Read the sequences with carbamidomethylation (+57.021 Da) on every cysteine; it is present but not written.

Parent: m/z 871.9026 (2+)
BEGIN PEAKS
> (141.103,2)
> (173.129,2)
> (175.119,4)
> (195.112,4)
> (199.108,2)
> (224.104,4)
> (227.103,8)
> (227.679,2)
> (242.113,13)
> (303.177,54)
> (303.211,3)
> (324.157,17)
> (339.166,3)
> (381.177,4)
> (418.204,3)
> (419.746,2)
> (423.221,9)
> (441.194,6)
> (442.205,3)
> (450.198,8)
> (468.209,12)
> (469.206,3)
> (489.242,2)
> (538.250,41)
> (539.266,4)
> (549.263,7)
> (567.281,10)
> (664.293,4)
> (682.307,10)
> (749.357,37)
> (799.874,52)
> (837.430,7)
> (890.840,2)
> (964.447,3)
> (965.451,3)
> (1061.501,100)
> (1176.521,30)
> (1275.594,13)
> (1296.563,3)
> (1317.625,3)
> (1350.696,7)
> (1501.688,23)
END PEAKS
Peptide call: SGPPEVDPSQPYADQR
Confidence: 99%
PTMs: none
Formula: C74H111N21O28
Calculated mass: 1741.7907 Da
Precursor error: -0.1 ppm
Matched intensity: 92%
From protein: Sigma-54 dependent transcriptional regulator, Fis family (MXAN_3095, Q1D7S5)
Location: 386-401
Organism: Myxococcus xanthus
Observed mass: 1741.791 Da
Order taken from the database: S1-G2, S9-Q10, P11-Y12
Peak labels: y(1) at 175.119, int(PP) at 195.112, int(PE-CO) at 199.108, b(3)-H2O at 224.104, int(PE) at 227.103, b(3) at 242.113, y(2) at 303.177, int(PPE) at 324.157, b(4) at 339.166, int(GPPE) at 381.177, y(3) at 418.204, int(PPEV) at 423.221, int(PEVD) at 441.194, b(5)-H2O at 450.198, b(5) at 468.209, y(4) at 489.242, int(PPEVD) at 538.250, b(6)-H2O at 549.263, b(6) at 567.281, b(7)-H2O at 664.293, b(7) at 682.307, y(6) at 749.357, y(14) 2+ at 799.874, y(8) at 964.447, y(8) 13C at 965.451, y(9) at 1061.501, y(10) at 1176.521, y(11) at 1275.594, y(13) at 1501.688

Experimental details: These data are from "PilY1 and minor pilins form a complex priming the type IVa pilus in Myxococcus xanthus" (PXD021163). Sample: Myxococcus xanthus DK 1622. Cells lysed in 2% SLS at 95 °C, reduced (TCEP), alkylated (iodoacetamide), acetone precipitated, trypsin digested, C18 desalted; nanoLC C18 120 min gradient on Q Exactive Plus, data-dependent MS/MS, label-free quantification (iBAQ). Recorded for this sample: strain: DK1622 derivative. The proteins had been digested by trypsin.